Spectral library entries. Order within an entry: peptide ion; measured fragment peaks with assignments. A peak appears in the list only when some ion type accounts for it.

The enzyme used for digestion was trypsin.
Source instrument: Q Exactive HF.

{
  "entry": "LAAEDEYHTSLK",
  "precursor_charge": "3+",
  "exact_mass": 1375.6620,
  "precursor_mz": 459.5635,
  "ms2": {"102.056": [48, "Imm-E"], "110.072": [49, "Imm-H"], "115.087": [42, "int(AA-28)"], "129.103": [68, "y1-18"], "130.087": [36, "y1-17"], "136.076": [36, "Imm-Y"], "143.082": [46, "int(AA)"], "147.113": [61, "y1"], "157.134": [100, "a2"], "173.093": [67, "int(AE-28)"], "173.129": [66, "int(SL-28)"], "183.114": [11, "int(SL-18)"], "185.129": [53, "b2"], "201.088": [31, "int(AE)"], "201.124": [20, "int(SL)"], "217.083": [10, "int(ED-28)"], "245.078": [10, "int(ED)"], "260.197": [19, "y2"], "301.130": [6, "int(YH)"], "316.115": [8, "int(AED)"], "347.231": [14, "y3"], "430.221": [7, "y7-18(2+)"], "448.277": [20, "y4"], "496.741": [20, "y8(2+)"], "552.255": [28, "y9-18(2+)"], "567.327": [6, "y5-18"], "585.339": [22, "y5"], "596.779": [11, "y10(2+)"], "748.399": [27, "y6"], "877.447": [11, "y7"], "974.453": [7, "y8-18"], "992.470": [42, "y8"], "1103.497": [8, "y9-18"], "1121.507": [8, "y9"]}
}
Confidence in the match: 99%

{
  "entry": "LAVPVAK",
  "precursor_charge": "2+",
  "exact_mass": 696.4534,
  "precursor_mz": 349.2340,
  "ms2": {"70.066": [7, "Imm-P"], "72.081": [35, "Imm-V"], "84.081": [2, "Imm-K-17"], "86.097": [100, "Imm-L/I"], "129.102": [3, "y1-18"], "130.086": [1, "y1-17"], "143.117": [1, "int(AV-28)"], "147.113": [3, "y1"], "157.133": [27, "a2"], "169.134": [11, "int(VP-28)"], "171.112": [2, "int(AV)"], "185.128": [35, "b2"], "197.128": [14, "int(VP)"], "200.139": [4, "y2-18"], "207.639": [4, "y4(2+)"], "218.150": [25, "y2"], "268.165": [14, "int(AVP)"], "284.196": [1, "b3"], "296.196": [3, "int(VPV)"], "317.218": [3, "y3"], "367.233": [3, "int(AVPV)"], "396.261": [2, "y4-18"], "414.271": [41, "y4"], "513.339": [13, "y5"], "584.375": [10, "y6"]}
}
Confidence in the match: 99%